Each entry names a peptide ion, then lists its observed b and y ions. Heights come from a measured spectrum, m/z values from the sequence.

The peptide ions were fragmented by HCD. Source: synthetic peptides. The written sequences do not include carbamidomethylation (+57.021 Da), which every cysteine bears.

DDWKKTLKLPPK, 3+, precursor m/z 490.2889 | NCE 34
147.113  100.0 [y1]
171.113  10.4 [y3²⁺]
231.061  10.4 [b2]
244.166  35.1 [y2]
341.218  68.8 [y3]
454.302  13.0 [y4]
462.816  5.2 [y8²⁺]
508.282  7.8 [b8²⁺]
526.863  14.3 [y9²⁺]
564.824  11.7 [b9²⁺]
582.397  6.5 [y5]
613.351  22.1 [b10²⁺]
619.903  9.1 [y10²⁺]
661.877  6.5 [b11²⁺]
673.330  3.9 [b5]
695.481  5.2 [y6]
796.529  3.9 [y7]
924.624  3.9 [y8]
1128.641  3.9 [b9]

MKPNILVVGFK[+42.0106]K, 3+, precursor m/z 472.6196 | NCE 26
147.113  7.0 [y1]
260.143  2.0 [b2]
292.665  3.0 [b5²⁺]
310.692  12.0 [y5²⁺]
317.218  15.0 [y2]
349.207  9.0 [b6²⁺]
360.226  1.0 [y6²⁺]
398.741  8.0 [b7²⁺]
464.287  17.0 [y3]
471.238  2.0 [b4]
521.308  100.0 [y4]
578.858  2.0 [y10²⁺]
584.323  40.0 [b5]
620.377  87.0 [y5]
642.906  5.0 [y11²⁺]
697.407  32.0 [b6]
719.445  64.0 [y6]
796.475  31.0 [b7]
832.529  6.0 [y7]

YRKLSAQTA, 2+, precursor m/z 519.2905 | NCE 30
191.103  100.0 [y2]
319.161  17.0 [y3]
320.172  18.0 [b2]
360.214  9.0 [b6²⁺]
424.243  48.0 [b7²⁺]
437.759  6.0 [y8²⁺]
448.267  17.0 [b3]
474.767  81.0 [b8²⁺]
561.351  26.0 [b4]
590.314  5.0 [y6]
648.383  19.0 [b5]
718.409  14.0 [y7]
719.420  65.0 [b6]
847.478  86.0 [b7]

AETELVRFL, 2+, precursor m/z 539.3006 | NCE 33
132.102  4.0 [y1]
201.087  63.0 [b2]
279.170  9.0 [y2]
302.135  11.0 [b3]
324.216  1.0 [y5²⁺]
431.177  4.0 [b4]
435.271  43.0 [y3]
439.261  2.0 [y7²⁺]
534.340  73.0 [y4]
544.261  2.0 [b5]
647.424  100.0 [y5]
776.466  48.0 [y6]
799.431  6.0 [b7]
877.514  96.0 [y7]
1006.557  3.0 [y8]

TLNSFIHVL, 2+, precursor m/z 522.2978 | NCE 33
132.102  4.0 [y1]
215.139  74.0 [b2]
231.170  7.0 [y2]
329.182  7.0 [b3]
368.229  100.0 [y3]
407.216  2.0 [b7²⁺]
416.214  3.0 [b4]
481.313  22.0 [y4]
563.282  1.0 [b5]
628.382  13.0 [y5]
715.414  23.0 [y6]
813.425  7.0 [b7]
829.457  74.0 [y7]
942.541  4.0 [y8]

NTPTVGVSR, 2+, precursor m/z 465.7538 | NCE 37
175.119  17.0 [y1]
216.098  12.0 [b2]
262.151  4.0 [y2]
358.208  11.0 [y7²⁺]
361.219  3.0 [y3]
418.241  41.0 [y4]
517.309  42.0 [y5]
618.357  57.0 [y6]
715.410  100.0 [y7]